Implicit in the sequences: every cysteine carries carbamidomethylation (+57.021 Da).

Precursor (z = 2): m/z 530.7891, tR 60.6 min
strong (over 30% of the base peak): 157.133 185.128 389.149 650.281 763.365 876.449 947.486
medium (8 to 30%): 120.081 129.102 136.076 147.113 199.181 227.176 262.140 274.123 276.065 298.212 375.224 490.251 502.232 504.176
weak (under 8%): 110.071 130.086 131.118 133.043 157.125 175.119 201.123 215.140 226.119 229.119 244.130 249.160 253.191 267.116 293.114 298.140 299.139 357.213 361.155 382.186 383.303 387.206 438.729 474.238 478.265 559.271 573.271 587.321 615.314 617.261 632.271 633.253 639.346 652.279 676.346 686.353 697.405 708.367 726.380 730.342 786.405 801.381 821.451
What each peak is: 147.11 is y1 | 262.14 is y2 | 375.22 is y3 | 490.25 is y4 | 650.28 is y5 | 763.37 is y6 | 382.19 is y6²⁺ | 876.45 is y7 | 438.73 is y7²⁺ | 947.49 is y8 | 185.13 is b2 | 298.21 is b3 | 686.35 is b6 | 129.10 is y1-H2O | 130.09 is y1-NH3 | 244.13 is y2-H2O | 357.21 is y3-H2O | 632.27 is y5-H2O | 633.25 is y5-NH3 | 157.13 is a2 | 199.18 is LL-CO internal | 201.12 is DI-CO internal | 227.18 is LL internal | 229.12 is DI internal | 274.12 is LC internal | 276.07 is CD internal | 387.21 is LLC internal | 389.15 is LCD internal | 502.23 is LLCD internal | 504.18 is CDID internal | 133.04 is C(cam) immonium
Leading candidate: LALLCDIDK 99%
Modified residues: only the fixed ones | Elemental formula: C46H81N11O15S | Monoisotopic mass: 1059.5634 Da | Error: +0.2 ppm | Matched intensity: 85% | Bonds covered: 8 of 8 | Observed mass: 1059.564 Da | Stretches of unproven order: none

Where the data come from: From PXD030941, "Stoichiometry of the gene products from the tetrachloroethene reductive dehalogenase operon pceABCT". Biological source: Dehalobacter restrictus. Cleavage enzyme: trypsin. Fragmentation by HCD; spectra measured on Orbitrap Exploris 480.